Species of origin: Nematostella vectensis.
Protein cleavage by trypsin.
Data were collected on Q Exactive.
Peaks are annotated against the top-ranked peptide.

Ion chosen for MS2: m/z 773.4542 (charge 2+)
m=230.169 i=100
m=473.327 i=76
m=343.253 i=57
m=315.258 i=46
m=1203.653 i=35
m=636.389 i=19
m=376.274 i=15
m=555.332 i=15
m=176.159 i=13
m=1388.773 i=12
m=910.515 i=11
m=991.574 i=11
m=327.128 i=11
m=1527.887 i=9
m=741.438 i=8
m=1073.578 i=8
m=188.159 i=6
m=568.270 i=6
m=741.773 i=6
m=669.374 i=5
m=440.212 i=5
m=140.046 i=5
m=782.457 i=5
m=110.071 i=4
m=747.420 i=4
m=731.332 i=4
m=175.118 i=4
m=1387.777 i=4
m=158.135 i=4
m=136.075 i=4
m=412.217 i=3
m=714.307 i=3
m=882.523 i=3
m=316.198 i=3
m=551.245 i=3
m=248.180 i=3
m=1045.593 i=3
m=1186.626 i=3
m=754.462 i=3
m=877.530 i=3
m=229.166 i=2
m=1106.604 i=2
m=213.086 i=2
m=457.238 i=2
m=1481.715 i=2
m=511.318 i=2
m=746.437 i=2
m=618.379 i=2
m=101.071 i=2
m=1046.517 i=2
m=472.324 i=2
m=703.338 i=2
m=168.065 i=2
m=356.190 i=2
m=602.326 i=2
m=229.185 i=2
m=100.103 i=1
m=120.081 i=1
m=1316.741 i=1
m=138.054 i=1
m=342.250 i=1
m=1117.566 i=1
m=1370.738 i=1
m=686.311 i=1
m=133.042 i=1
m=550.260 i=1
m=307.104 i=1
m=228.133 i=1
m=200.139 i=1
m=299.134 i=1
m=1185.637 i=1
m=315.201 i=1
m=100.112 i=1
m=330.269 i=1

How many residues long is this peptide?
The peptide is 9 residues long.

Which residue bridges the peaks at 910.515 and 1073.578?
Observed 163.063, residue mass 163.063, matched to tyrosine (Y).

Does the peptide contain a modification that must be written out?
Yes, as follows: a TMT 6/10/11-plex tag on the N-terminus and a TMT 6/10/11-plex tag on K9.

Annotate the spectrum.
376.27: y1
473.33: y2
636.39: y3
877.53: y5
991.57: y6
1106.60: y7
1203.65: y8
602.33: y8++
343.25: b1
555.33: b3
669.37: b4
782.46: b5
910.52: b6
1073.58: b7
618.38: y3-H2O
746.44: y4-H2O
747.42: y4-NH3
1185.64: y8-H2O
1186.63: y8-NH3
315.26: a1
754.46: a5
882.52: a6
200.14: int(NL-CO)
213.09: int(PD)
228.13: int(NL)
327.13: int(PDN)
356.19: int(NLQ)
440.21: int(PDNL)
568.27: int(PDNLQ)
731.33: int(PDNLQY)
101.07: immonium Q
136.08: immonium Y
230.17: whole tag

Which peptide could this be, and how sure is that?
(tmt)-IPDNLQYPK(tmt) (99%)

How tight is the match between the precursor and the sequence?
Calculation gives m/z 773.4557, hence an error of -1.9 ppm.

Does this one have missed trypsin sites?
No site was missed.

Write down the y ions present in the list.
y1, y2, y3, y5, y6, y7 and y8.